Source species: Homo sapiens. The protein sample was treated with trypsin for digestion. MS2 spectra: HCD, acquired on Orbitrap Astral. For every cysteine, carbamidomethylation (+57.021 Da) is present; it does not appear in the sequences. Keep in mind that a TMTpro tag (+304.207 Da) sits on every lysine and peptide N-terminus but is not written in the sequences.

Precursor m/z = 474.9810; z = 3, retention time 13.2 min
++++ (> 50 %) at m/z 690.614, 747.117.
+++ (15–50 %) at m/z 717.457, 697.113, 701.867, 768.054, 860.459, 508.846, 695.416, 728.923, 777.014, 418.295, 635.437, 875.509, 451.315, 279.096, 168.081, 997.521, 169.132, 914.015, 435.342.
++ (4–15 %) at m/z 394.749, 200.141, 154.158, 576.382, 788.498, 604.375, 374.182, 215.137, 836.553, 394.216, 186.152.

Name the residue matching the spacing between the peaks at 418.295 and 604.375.
For a gap of 186.080, the match is tryptophan (W), with residue mass 186.079.

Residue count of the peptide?
Residues: 7.

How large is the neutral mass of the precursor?
The value is 1421.921 Da, the product of (m/z − 1.00728) and 3.

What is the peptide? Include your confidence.
LWLAALK (0.90)

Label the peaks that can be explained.
418.295 (b1) | 451.315 (y1) | 576.382 (a2) | 604.375 (b2) | 635.437 (y3) | 717.457 (b3) | 788.498 (b4)

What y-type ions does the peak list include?
y1 and y3.

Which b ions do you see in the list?
b1, b2, b3 and b4.